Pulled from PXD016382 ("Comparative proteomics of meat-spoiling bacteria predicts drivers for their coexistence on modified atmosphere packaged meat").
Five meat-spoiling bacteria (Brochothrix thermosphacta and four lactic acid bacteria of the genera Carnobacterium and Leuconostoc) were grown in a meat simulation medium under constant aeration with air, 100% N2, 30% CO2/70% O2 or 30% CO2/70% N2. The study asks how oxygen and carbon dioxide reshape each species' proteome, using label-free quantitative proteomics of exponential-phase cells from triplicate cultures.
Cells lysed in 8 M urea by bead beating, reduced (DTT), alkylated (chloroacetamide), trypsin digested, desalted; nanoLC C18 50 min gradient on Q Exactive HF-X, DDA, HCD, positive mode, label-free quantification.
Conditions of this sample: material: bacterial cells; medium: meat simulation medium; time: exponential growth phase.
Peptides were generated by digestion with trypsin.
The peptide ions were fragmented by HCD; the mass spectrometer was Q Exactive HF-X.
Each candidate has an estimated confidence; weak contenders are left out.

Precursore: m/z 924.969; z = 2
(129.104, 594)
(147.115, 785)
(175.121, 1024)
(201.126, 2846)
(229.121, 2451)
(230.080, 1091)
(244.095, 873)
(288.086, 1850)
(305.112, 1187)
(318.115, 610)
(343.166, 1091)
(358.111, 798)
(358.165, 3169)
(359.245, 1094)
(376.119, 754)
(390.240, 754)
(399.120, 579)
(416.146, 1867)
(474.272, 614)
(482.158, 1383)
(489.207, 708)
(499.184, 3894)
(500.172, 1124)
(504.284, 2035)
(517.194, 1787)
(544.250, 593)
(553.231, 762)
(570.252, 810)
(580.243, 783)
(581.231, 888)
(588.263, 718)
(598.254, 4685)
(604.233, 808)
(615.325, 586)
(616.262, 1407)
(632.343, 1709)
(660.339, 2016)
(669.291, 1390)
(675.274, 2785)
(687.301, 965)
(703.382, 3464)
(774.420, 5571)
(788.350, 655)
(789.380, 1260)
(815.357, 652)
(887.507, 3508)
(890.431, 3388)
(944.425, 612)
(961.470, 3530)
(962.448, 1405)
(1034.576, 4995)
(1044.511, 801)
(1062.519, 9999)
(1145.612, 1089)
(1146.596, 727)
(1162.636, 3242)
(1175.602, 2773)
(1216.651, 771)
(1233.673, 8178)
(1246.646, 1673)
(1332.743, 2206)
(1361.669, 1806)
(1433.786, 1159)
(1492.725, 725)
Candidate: N(deam)GDQTVAQFIAAQNGSVK
ID confidence: 99%
Also possible: none found
Mods: deamidation on N1
Elemental formula: C78H125N23O29
Share of listed intensity explained: 54%
Bond coverage: 13 of 17
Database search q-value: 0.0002
Protein: Elongation factor Ts (tsf, A0ABS7V3T6)
Observed mass: 1847.923 Da
Residues whose order the peaks leave open: N1-D3, G15-V17
Annotated peaks: 147.12 y1, 390.24 y4, 504.28 y5, 632.34 y6, 703.38 y7, 774.42 y8, 887.51 y9, 1034.58 y10, 1162.64 y11, 1233.67 y12, 1332.74 y13, 1433.79 y14, 288.09 b3, 416.15 b4, 517.19 b5, 616.26 b6, 687.30 b7, 815.36 b8, 129.10 y1-H2O, 1145.61 y11-NH3, 1216.65 y12-NH3, 399.12 b4-NH3, 499.18 b5-H2O, 500.17 b5-NH3, 598.25 b6-H2O, 669.29 b7-H2O, 944.43 b9-H2O, 201.13 int TV, 244.10 int DQ